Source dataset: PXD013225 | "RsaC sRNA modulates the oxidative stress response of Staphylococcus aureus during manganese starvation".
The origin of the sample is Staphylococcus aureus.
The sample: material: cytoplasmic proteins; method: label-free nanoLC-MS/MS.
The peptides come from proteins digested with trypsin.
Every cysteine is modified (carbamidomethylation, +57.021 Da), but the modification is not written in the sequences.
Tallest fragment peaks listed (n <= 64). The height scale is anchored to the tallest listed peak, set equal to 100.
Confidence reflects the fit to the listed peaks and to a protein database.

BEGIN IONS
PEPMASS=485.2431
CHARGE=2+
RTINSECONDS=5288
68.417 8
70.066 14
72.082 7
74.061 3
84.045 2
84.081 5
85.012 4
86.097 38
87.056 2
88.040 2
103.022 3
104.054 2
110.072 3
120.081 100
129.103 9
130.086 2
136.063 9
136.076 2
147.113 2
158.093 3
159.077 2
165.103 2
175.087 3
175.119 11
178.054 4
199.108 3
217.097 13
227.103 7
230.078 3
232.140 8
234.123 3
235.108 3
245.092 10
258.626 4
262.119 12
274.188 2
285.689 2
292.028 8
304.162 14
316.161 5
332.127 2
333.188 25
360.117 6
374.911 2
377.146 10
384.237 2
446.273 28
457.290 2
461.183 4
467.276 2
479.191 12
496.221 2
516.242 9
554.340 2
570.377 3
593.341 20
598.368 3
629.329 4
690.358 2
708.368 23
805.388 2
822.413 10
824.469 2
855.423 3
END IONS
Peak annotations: y1 +R 175.119, y2 +G 232.140, y3 +T 333.188, y4 +I 446.273, y5 +F 593.341, y6 +D 708.368, y7 +N 822.413, b2 +FN 262.119, b3 +D 377.146, y1-17 158.093, y3-17 316.161, y6-18 690.358, y7-17 805.388, b2-17 245.092, b3-17 360.117, a2 234.123, TG internal 159.077, ND internal 230.078, imm(T) 74.061, imm(L/I) 86.097, imm(N) 87.056, imm(D) 88.040, imm(F) 120.081
First choice: FNDFITGR
Certainty: 99%
Other contenders: none found
PTMs: none; Formula: C44H64N12O13; Intensity explained: 63%; Cleavages seen: 7 of 7; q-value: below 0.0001; Protein: 6,7-dimethyl-8-ribityllumazine synthase (ribH, P0C600); Position in protein: 21-28; Species: Staphylococcus aureus; Observed mass: 968.472 Da; Stretches of unproven order: none